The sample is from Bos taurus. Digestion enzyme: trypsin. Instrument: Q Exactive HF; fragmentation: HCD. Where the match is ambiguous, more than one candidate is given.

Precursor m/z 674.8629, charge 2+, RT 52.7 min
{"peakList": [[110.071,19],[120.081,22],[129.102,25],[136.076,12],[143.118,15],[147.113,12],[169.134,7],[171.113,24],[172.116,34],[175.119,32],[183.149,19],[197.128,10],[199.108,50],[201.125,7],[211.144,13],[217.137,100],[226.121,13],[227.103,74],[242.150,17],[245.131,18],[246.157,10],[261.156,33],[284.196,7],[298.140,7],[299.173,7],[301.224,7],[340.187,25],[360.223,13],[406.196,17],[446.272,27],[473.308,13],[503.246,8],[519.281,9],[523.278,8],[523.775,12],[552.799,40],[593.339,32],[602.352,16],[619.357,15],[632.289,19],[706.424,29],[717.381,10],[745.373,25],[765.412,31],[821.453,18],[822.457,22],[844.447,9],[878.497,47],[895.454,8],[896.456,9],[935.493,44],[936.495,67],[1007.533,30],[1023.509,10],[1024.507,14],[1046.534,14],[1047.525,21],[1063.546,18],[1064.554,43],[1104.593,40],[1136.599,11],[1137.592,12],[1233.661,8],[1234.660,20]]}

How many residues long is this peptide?
The peptide has 11 residues.

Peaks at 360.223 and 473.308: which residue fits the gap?
With a residue mass of 113.084, leucine or isoleucine (L/I) matches the gap of 113.085.

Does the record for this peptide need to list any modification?
No, none.

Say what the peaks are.
147.113: y1 | 261.156: y2 | 360.223: y3 | 473.308: y4 | 602.352: y5 | 765.412: y6 | 878.497: y7 | 1007.533: y8 | 1104.593: y9 | 552.799: y9^2 | 245.131: b2 | 129.102: y1-H2O | 217.137: a2 | 340.187: internal LPE | 406.196: internal ELY | 503.246: internal PELY | 519.281: internal LYEL | 632.289: internal PELYE | 745.373: internal PELYEL | 136.076: Imm-Y

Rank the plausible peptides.
MLPELYELVNK
Probability correct: 99%
Other contenders: none

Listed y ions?
y1, y2, y3, y4, y5, y6, y7, y8 and y9.

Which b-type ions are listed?
b2.

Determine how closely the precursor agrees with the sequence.
Error +0.3 ppm vs. calculated m/z 674.8627.